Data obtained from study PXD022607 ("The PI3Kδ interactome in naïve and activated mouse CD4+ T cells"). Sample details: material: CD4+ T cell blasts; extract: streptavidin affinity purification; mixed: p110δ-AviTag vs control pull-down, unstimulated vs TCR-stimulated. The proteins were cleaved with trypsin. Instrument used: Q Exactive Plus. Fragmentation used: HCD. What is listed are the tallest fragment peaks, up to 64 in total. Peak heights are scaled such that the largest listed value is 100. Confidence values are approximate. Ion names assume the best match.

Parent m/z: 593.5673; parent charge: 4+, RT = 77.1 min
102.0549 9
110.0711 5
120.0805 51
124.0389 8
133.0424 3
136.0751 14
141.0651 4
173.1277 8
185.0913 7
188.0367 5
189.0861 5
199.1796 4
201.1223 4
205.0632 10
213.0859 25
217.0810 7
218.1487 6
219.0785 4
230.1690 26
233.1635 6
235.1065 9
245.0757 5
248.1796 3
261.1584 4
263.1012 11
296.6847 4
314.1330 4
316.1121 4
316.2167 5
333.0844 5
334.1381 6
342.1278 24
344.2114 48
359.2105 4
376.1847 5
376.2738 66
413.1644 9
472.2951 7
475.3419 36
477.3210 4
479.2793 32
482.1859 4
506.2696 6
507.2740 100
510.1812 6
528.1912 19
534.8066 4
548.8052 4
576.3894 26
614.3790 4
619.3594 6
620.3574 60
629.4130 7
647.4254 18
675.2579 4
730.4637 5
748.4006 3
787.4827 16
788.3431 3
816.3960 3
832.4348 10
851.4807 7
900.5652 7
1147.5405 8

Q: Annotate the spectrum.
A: 102.0549 is Imm-E; 120.0805 is Imm-F; 136.0751 is Imm-Y; 173.1277 is internal TV-CO; 185.0913 is internal PD-CO; 201.1223 is internal TV; 205.0632 is internal GM(ox); 213.0859 is internal PD; 217.0810 is internal DE-CO; 219.0785 is internal M(ox)A; 230.1690 is cleaved tag; 233.1635 is internal FL-CO; 235.1065 is internal DF-CO; 245.0757 is internal DE; 261.1584 is internal FL; 263.1012 is internal DF; 316.1121 is internal DEA; 316.2167 is a1; 334.1381 is internal ADF; 342.1278 is internal PDE; 344.2114 is b1; 376.1847 is internal DFL; 376.2738 is y1; 413.1644 is internal PDEA; 475.3419 is y2; 479.2793 is a2; 507.2740 is b2; 528.1912 is internal PDEAD; 576.3894 is y3; 620.3574 is b3; 629.4130 is y4-H2O; 647.4254 is y4; 675.2579 is internal PDEADF; 730.4637 is y5-CH4SO; 787.4827 is y6-CH4SO; 832.4348 is b5; 851.4807 is y6; 900.5652 is y7-CH4SO; 1147.5405 is b8

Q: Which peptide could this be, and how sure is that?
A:
#1 (tmt)-NYIPDEADFLLGM(ox)ATVK(tmt): very high, 99%

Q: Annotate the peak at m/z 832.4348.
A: Peak at m/z 832.4348, assigned b5: the first 5 residues (NYIPD), charge 1+.

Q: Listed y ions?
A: y1, y2, y3, y4 and y6.

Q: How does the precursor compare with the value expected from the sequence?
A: The m/z calculates to 593.5709, so the error is -6.1 ppm.